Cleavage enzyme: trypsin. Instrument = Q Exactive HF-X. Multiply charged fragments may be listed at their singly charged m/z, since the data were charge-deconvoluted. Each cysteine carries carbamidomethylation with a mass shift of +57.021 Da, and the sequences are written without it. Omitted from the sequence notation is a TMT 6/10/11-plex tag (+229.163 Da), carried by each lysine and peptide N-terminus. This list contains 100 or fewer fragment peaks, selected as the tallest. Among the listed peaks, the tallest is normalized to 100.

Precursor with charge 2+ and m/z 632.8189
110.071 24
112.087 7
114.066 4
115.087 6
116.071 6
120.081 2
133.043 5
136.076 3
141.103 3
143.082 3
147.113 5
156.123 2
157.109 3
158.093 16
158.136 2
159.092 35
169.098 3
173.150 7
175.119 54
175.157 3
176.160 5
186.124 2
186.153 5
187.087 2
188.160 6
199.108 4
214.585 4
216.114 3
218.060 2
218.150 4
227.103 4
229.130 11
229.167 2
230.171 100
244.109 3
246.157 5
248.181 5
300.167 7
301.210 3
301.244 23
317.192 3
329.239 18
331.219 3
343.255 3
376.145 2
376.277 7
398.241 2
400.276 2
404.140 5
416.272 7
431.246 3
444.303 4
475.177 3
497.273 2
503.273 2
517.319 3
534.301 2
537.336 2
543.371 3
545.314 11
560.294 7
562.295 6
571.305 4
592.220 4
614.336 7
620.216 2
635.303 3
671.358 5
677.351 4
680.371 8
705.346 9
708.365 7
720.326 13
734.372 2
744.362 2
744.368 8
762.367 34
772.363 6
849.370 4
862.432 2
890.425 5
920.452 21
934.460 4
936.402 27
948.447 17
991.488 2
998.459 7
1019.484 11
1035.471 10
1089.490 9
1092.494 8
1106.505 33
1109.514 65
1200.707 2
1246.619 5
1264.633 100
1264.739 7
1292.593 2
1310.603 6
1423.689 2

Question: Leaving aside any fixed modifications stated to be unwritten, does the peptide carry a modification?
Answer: No, none.

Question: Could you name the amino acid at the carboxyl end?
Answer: Arginine [R].

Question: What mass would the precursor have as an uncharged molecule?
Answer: Using (m/z − 1.00728) × 2, the mass is 1263.623 Da.

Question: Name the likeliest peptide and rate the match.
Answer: VSECGWAAR (0.99)

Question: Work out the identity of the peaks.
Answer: 1264.633 = parent; 230.171 = whole tag; 175.119 = y1; 159.092 = imm W; 762.367 = b5; 936.402 = y8; 301.244 = a1; 920.452 = a6; 329.239 = b1; 948.447 = b6; 158.093 = y1-NH3; 720.326 = y6; 229.130 = y2-NH3; 545.314 = b3; 1019.484 = b7; 705.346 = b4; 300.167 = y3-NH3; 112.087 = imm R-NH3; 416.272 = b2; 560.294 = y5; 404.140 = internal CGW; 246.157 = y2; 133.043 = imm C(cam); 677.351 = a4; 849.370 = y7; 517.319 = a3; 317.192 = y3; 475.177 = internal CGWA; 157.109 = y1-H2O; 991.488 = a7; 734.372 = a5; 744.362 = b5-H2O; 503.273 = y4